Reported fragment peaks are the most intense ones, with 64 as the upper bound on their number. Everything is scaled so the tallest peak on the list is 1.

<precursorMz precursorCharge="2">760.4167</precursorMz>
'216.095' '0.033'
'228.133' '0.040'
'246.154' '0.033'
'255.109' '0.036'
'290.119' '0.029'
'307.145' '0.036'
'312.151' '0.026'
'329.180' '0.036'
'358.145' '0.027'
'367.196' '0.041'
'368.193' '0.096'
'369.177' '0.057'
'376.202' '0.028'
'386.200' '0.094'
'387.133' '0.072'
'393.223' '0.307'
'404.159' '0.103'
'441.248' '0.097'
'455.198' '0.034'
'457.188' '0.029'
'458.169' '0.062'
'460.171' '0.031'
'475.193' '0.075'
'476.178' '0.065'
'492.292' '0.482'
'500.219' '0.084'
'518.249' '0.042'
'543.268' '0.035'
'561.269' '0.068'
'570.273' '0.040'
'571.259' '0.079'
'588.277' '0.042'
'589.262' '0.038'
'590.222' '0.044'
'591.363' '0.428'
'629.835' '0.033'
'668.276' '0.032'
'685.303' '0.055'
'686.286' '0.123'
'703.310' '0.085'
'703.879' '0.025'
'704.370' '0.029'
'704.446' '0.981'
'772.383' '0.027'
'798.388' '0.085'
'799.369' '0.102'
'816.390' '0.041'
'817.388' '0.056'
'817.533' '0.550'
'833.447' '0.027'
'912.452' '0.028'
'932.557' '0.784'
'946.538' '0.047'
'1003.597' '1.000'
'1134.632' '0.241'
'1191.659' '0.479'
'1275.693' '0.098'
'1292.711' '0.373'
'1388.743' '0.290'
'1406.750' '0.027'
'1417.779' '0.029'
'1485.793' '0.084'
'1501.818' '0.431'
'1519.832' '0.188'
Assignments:
mz,ion
228.133,b2
246.154,y2
290.119,int TGM
312.151,b3-NH3
329.180,b3
368.193,b4-H2O
369.177,b4-NH3
376.202,y3-NH3
386.200,b4
393.223,y3
404.159,int NTGM
492.292,y4
500.219,b5-NH3
570.273,b6-H2O
571.259,b6-NH3
588.277,b6
591.363,y5
685.303,b7-H2O
686.286,b7-NH3
703.310,b7
703.879,y13²⁺
704.446,y6
798.388,b8-H2O
799.369,b8-NH3
816.390,b8
817.533,y7
912.452,b9-NH3
932.557,y8
1003.597,y9
1134.632,y10
1191.659,y11
1275.693,y12-NH3
1292.711,y12
1388.743,y13-H2O
1406.750,y13
1519.832,parent
Putative peptide: INTGMADILVVFAR [99%]
PTMs: none
Calculated monoisotopic mass: 1518.8228 Da
Precursor mass error: -2.6 ppm
Explained intensity: 82%
Bonds covered: 12 of 13
From protein: Macrophage metalloelastase (MMP12, P39900)
Residues: 152-165
Organism: Homo sapiens
Precursor neutral mass: 1518.819 Da

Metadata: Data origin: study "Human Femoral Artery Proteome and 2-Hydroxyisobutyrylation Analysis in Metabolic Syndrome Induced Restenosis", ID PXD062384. The sample under study is from Homo sapiens. Protein digestion was performed with trypsin. Spectra from timsTOF Pro. The software merged each recognised isotope cluster into one peak at charge 1.